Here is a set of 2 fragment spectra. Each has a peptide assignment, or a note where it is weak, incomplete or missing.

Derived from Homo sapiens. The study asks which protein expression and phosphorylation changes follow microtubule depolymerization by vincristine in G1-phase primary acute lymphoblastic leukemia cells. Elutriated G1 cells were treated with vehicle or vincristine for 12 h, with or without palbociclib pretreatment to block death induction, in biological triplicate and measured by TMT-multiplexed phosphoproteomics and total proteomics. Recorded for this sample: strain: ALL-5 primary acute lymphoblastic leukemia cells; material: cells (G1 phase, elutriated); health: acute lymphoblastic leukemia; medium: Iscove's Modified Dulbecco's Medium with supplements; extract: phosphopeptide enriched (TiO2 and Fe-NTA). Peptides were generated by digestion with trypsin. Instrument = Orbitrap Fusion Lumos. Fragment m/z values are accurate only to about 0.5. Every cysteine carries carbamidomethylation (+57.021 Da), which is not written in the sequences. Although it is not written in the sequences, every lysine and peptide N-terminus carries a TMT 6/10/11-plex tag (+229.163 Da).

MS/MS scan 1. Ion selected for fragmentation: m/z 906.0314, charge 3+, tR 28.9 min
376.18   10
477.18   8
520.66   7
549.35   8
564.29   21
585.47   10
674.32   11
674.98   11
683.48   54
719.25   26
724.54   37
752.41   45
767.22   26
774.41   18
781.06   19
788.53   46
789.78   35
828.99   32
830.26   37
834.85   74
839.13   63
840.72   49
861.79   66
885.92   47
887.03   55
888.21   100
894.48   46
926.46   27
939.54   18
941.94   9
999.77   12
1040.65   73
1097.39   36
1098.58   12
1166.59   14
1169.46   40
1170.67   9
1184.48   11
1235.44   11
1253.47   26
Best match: LDFNS[+79.9663]PGGSS[+79.9663]PVENSDCSTNSR
Assignment confidence: leaning
Other contenders: LDFNS[+79.9663]PGGS[+79.9663]SPVENSDCSTNSR [doubtful]
Same sequence; the site is what is uncertain.
Fragment ions for the leading candidate:
y3	376.18
y4	477.18
b8^2	549.35
y5	564.29
y10^2	585.47
y12-H2O^2	674.32
y12^2	683.48
b4	719.25
y6 or b11^2	724.54
y13^2	767.22
b12^2	774.41
b5-H3PO4	788.53
b14-H2O^2	887.03
y8	926.46
b15^2	939.54
y18^2	999.77
y9 or b7	1040.65
b8	1097.39
b8 13C	1098.58
b9-H2O	1166.59
y10	1169.46
b9	1184.48
b10-H3PO4	1253.47

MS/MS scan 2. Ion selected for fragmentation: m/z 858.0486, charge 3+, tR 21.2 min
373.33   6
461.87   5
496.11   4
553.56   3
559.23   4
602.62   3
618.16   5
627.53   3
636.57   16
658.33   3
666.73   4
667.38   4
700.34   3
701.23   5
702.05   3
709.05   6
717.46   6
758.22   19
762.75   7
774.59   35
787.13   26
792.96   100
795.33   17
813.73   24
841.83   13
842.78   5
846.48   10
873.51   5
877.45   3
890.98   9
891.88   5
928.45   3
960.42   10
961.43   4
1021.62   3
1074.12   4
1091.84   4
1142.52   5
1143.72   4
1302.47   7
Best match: RTSSTCS[+79.9663]NES[+79.9663]LSVGGTSVTPR
Assignment confidence: tentative
Other contenders: RTS[+79.9663]STCSNES[+79.9663]LSVGGTSVTPR [doubtful]; RTSS[+79.9663]TCSNES[+79.9663]LSVGGTSVTPR [doubtful]
Same sequence; the site is what is uncertain.
Fragment ions for the leading candidate:
y3	373.33
b6^2	461.87
b8-H3PO4^2	553.56
y5	559.23
b9-H3PO4^2	618.16
y13-H3PO4^2	636.57
y7-NH3	700.34
b10-H3PO4^2	701.23
y7	717.46
b11-H3PO4^2	758.22
y8	774.59
y9	873.51
b13-H2O^2	890.98
b14^2	928.45
y10	960.42
y10 13C	961.43